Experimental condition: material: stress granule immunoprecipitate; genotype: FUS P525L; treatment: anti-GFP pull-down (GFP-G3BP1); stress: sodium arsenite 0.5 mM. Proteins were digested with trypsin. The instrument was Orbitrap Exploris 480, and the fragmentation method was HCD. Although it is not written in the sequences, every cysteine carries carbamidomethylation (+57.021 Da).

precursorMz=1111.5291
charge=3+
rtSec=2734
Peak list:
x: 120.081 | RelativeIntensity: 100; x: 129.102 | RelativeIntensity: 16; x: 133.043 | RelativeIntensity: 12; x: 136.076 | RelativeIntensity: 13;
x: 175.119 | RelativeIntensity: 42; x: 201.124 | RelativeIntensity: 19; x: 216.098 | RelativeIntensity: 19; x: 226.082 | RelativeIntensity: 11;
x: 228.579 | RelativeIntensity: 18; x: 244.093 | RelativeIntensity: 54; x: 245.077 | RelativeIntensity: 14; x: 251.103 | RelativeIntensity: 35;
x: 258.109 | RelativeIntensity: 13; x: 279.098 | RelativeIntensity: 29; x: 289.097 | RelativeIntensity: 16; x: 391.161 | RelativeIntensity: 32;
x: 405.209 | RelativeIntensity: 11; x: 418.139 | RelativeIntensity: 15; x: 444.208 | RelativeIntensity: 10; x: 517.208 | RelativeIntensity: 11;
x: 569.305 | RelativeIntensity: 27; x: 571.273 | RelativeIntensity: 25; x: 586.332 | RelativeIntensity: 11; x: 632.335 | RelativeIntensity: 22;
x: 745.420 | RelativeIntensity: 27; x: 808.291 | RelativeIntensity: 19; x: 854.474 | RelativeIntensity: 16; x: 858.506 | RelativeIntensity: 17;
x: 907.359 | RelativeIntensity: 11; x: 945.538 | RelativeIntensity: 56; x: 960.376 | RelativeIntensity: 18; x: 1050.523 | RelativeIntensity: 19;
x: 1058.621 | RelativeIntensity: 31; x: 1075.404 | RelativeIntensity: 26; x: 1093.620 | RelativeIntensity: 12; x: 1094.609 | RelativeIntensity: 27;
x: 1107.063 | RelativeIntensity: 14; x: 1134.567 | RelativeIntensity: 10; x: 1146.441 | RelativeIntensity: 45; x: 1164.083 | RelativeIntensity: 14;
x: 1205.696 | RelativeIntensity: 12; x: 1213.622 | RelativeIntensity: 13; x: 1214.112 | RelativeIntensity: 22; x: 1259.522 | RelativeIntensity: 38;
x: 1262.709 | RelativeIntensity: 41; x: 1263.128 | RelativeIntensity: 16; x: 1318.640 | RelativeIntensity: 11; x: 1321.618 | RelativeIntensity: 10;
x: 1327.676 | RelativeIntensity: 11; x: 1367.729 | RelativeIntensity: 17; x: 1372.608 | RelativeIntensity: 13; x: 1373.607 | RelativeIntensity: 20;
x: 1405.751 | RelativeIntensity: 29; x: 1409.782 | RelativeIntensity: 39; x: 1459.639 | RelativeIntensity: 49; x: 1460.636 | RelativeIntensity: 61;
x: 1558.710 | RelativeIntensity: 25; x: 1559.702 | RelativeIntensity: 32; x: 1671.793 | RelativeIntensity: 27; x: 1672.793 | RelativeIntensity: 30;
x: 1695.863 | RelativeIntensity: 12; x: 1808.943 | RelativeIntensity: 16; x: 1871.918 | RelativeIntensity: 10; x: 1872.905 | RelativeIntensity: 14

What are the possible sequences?
NEFCQEVVDLGGLSILVSLLADCNDHQMR
Est. probability: 0.99
Runners-up: -

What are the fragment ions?
immonium F 120.081
immonium C(cam) 133.043
y1 175.119
internal LS 201.124
a2 216.098
b2-H2O 226.082
b2 244.093
internal QE 258.109
internal CQ 289.097
b3 391.161
internal CQE 418.139
internal CQEV 517.208
y4 571.273
b6 808.291
b7 907.359
y7 960.376
y8 1075.404
y9 1146.441
y21++ 1164.083
y22++ 1213.622
y10 1259.522
y24++ 1327.676
y11 1372.608
y11 M+1 1373.607
y12 1459.639
y12 M+1 1460.636
y13 1558.710
y13 M+1 1559.702
y14 1671.793
y14 M+1 1672.793
y16 1871.918

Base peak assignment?
The peak at m/z 120.081 belongs to immonium F, i.e. the immonium ion of phenylalanine.

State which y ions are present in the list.
y1, y4, y7, y8, y9, y10, y11, y12, y13, y14, y16, y21, y22 and y24.